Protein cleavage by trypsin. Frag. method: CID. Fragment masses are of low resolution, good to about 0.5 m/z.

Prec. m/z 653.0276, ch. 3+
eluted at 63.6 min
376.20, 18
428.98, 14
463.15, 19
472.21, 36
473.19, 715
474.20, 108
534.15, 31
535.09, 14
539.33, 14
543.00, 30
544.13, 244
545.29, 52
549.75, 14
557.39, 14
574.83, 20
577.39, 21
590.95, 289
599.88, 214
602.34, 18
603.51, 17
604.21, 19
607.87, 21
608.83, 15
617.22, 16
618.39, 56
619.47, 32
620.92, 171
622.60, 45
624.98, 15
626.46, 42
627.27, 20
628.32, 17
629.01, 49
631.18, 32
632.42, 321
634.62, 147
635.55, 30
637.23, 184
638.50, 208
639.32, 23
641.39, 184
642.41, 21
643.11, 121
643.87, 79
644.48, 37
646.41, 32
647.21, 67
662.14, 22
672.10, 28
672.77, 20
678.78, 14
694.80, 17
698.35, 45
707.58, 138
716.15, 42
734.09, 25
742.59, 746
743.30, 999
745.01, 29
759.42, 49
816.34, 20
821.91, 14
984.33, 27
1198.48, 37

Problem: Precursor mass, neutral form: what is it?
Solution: 1956.061 Da [(m/z − 1.00728) × 3].

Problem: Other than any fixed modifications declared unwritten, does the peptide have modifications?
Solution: Yes, this peptide carries a TMT 6/10/11-plex tag on the N-terminus and a TMT 6/10/11-plex tag on K14.

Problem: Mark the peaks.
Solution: [(473.19, "y2 +PK[TMT6plex]"), (544.13, "y3 +A"), (759.42, "y5 +SQ"), (984.33, "b7"), (1198.48, "b9 +TL"), (599.88, "b9^2"), (643.11, "b10^2 +S"), (743.30, "b12^2 +QA"), (534.15, "b8-18^2"), (590.95, "b9-18^2"), (634.62, "b10-18^2 or b10-17^2"), (707.58, "b11^2 or y11-18^2"), (474.20, "y2 isotope"), (545.29, "y3 isotope")]

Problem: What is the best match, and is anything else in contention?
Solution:
1) [TMT6plex]-AQPAEEETLSQAPK[TMT6plex] (prob. 99%)

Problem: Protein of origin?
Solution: Rho guanine nucleotide exchange factor 25 (Arhgef25, Q9CWR0, Mus musculus), residues 174 to 187.

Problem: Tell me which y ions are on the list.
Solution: y2, y3 and y5.

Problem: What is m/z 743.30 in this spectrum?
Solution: Peak at m/z 743.30, assigned b12^2: the first 12 residues (AQPAEEETLSQA), charge 2+.